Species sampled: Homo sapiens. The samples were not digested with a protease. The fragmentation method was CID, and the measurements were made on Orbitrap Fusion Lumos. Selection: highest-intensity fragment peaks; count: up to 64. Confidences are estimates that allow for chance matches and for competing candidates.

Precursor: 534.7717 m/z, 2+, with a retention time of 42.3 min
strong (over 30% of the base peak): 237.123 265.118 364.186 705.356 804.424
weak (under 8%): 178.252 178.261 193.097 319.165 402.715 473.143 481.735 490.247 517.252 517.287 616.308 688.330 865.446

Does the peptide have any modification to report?
Modifications to report: none.

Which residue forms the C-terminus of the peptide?
That is alanine (A).

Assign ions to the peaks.
- y6, 705.356
- y7, 804.424
- y7++, 402.715
- b2, 265.118
- b3, 364.186
- b7, 865.446
- b8++, 490.247
- y6-NH3, 688.330
- b8-NH3++, 481.735
- a2, 237.123
- internal-PKEFN, 616.308

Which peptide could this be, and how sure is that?
TYVPKEFNA
Est. probability: 0.99

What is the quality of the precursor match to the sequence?
Theory gives m/z 534.7717; the error is then +0.1 ppm.